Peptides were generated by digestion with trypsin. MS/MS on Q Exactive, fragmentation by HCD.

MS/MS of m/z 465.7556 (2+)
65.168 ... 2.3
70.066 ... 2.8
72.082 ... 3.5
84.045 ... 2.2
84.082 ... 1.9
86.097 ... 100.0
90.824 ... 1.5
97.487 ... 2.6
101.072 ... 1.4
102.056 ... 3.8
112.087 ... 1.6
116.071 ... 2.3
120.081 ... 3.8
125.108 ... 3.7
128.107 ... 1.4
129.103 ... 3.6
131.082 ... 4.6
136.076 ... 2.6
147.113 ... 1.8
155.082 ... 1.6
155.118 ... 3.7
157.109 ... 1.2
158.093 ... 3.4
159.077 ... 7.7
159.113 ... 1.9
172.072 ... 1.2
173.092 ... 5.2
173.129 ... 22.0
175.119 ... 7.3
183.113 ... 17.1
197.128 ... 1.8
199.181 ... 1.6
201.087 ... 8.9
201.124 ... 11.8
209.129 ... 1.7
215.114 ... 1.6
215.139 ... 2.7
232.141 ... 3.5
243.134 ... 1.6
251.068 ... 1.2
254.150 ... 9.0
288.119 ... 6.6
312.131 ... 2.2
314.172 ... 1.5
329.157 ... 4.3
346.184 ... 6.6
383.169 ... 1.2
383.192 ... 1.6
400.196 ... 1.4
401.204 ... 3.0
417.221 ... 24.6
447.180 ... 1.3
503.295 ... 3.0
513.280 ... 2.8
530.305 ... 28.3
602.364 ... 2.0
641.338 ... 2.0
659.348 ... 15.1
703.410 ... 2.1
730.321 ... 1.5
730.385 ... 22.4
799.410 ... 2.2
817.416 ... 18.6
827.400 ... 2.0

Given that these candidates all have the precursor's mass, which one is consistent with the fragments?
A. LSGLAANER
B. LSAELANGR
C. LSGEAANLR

B fits best. Ion matches (b and y): 4 for A, 10 for B and 4 for C.

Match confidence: 98%
Ion assignments:
84.045 imm E-H2O
86.097 imm L/I
102.056 imm E
112.087 imm R-NH3
131.082 int(SA-CO)
157.109 y1-H2O
158.093 y1-NH3
159.077 int(SA)
172.072 int(NG)
173.092 int(AE-CO)
173.129 a2
175.119 y1
183.113 b2-H2O
201.087 int(AE)
201.124 b2
215.114 y2-NH3
215.139 int(EL-CO)
232.141 y2
243.134 int(EL)
254.150 b3-H2O
288.119 int(SAE)
314.172 int(AEL)
329.157 y3-NH3
346.184 y3
383.192 b4-H2O
400.196 y4-NH3
401.204 b4
417.221 y4
513.280 y5-NH3
530.305 y5
641.338 y6-H2O
659.348 y6
730.385 y7
799.410 y8-H2O
817.416 y8